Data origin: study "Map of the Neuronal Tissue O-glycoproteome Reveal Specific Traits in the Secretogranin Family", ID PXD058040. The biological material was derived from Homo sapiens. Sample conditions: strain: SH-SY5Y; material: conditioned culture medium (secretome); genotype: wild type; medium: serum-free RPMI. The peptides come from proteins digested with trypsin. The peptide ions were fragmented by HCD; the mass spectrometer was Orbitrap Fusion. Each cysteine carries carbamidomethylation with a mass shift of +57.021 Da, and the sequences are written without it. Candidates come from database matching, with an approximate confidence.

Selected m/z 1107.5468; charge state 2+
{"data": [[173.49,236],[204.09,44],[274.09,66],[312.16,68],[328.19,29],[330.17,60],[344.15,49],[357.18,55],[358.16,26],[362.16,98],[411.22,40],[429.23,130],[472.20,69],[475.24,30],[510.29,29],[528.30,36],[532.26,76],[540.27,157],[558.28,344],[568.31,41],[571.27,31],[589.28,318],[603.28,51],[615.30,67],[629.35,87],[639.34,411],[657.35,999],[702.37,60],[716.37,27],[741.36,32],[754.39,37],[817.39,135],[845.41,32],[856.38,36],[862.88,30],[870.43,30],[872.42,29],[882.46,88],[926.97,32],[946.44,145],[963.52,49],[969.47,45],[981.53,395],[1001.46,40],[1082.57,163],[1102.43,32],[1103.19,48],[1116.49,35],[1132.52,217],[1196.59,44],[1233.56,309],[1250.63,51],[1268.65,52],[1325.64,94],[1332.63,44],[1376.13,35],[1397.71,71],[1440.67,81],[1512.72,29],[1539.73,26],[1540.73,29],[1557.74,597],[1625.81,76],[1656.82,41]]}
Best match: ETVVEVPQVTWEDIGGLEDV
Probability correct: 99%
Next best: none found
PTMs: none | Chemical formula: C98H152N22O36 | Theoretical neutral mass: 2213.0740 Da | Matched intensity: 81% | From protein: Transitional endoplasmic reticulum ATPase (VCP, P55072) | Residues: 466-485 | Organism: Homo sapiens | Observed mass: 2213.079 Da | Cleavage: one end was not made by the enzyme
Assignments: 362.16 = y3, 475.24 = y4, 532.26 = y5, 589.28 = y6, 702.37 = y7, 817.39 = y8, 946.44 = y9, 1132.52 = y10, 1233.56 = y11, 1332.63 = y12, 1557.74 = y14, 1656.82 = y15, 330.17 = b3, 429.23 = b4, 558.28 = b5, 657.35 = b6, 754.39 = b7, 882.46 = b8, 981.53 = b9, 1082.57 = b10, 1268.65 = b11, 1397.71 = b12, 1512.72 = b13, 1625.81 = b14, 344.15 = y3-H2O, 571.27 = y6-H2O, 1539.73 = y14-H2O, 1540.73 = y14-NH3, 312.16 = b3-H2O, 411.22 = b4-H2O, 540.27 = b5-H2O, 639.34 = b6-H2O, 963.52 = b9-H2O, 1250.63 = b11-H2O, 629.35 = a6, 328.19 = internal-VVE, 357.18 = internal-GGLE, 358.16 = internal-EDI, 741.36 = internal-PQVTWE